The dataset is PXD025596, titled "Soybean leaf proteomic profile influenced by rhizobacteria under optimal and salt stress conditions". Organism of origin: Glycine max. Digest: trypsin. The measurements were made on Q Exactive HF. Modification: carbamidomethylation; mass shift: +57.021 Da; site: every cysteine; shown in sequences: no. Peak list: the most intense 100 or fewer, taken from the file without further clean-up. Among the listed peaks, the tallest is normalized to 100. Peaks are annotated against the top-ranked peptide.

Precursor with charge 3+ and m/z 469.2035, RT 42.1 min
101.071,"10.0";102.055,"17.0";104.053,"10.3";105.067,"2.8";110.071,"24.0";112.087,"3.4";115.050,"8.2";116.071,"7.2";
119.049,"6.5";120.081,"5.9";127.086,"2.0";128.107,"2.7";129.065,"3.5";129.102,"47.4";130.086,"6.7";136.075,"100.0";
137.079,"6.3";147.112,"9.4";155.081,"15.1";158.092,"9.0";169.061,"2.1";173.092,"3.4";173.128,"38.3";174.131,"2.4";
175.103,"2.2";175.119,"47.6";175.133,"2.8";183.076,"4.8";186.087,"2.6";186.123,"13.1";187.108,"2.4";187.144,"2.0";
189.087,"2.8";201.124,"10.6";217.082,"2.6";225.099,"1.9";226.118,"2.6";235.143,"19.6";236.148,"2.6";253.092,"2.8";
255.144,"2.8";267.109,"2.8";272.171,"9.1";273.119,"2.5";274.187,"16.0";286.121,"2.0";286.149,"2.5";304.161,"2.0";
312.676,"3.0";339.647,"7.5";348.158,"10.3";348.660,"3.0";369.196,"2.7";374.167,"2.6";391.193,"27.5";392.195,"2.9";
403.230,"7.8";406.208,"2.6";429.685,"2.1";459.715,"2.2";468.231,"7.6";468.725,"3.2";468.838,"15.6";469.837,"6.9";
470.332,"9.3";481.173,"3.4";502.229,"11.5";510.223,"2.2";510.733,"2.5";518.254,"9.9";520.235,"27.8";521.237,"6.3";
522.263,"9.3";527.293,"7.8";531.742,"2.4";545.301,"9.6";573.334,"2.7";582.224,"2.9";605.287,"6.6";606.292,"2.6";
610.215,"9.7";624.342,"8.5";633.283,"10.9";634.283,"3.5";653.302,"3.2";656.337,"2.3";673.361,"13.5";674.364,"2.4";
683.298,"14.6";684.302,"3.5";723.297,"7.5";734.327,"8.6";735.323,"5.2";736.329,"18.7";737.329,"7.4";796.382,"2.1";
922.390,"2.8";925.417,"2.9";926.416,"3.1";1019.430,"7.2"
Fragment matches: y1 +R (175.119), y2 +E (304.161), y3 +S (391.193), y4 +E (520.235), y5 +Y (683.298), y6 +I (796.382), y7 +E (925.417), y8^2+ +H (531.742), b2 +GG (115.050), b5 +NDH (481.173), b6 +E (610.215), b7 +I (723.297), y1-NH3 (158.092), y2-H2O (286.149), y3-NH3 (374.167), y4-H2O (502.229), a6 (582.224), immonium E (102.055), immonium H (110.071), immonium R-NH3 (112.087), immonium Y (136.075), immonium Y isotope (137.079), y3 isotope (392.195), y4 isotope (521.237), y5 isotope (684.302), y7 isotope (926.416)
Hits:
- GGNDHEIYESER - 99%
Modified residues: none
Formula: C57H84N18O24
Precursor mass error: -1.4 ppm
Share of listed intensity explained: 40%
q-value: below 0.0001
Observed mass: 1404.589 Da
Order not fixed by the main ion series: N3-D4
Likely also present: EAGKPGMTDDEVR, 3+, precursor 468.89. Ions: y2 (274.187), y3 (403.230), y4 (518.254), y5 (633.283), y6 (734.327), y8 (922.390)